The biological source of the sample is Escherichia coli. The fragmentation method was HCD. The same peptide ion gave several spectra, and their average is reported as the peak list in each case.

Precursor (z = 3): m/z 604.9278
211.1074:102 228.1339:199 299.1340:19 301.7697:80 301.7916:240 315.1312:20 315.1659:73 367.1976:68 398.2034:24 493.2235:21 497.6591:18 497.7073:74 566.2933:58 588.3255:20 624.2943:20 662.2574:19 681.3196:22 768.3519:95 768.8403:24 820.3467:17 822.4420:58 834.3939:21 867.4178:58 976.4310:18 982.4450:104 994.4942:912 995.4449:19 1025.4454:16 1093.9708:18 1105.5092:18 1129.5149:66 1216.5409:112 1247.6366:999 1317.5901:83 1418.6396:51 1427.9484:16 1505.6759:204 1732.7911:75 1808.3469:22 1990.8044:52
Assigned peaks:
y3 +GYK: 367.1976
y5 +AQ: 566.2933
y6 +D: 681.3196
y7 +S: 768.3519
y8 +V: 867.4178
y9 +D: 982.4450
y10 +F: 1129.5149
y11 +S: 1216.5409
y12 +T: 1317.5901
b2 +VQ: 228.1339
b3 +S: 315.1659
b2-17: 211.1074
b4-98: 398.2034
internal DAQ: 315.1312
Assignment: VQST[Phospho]TSFDVSDAQGYK
Chance of being right: 55%
Other contenders: VQS[Phospho]TTSFDVSDAQGYK, 30%; VQSTT[Phospho]SFDVSDAQGYK, 10%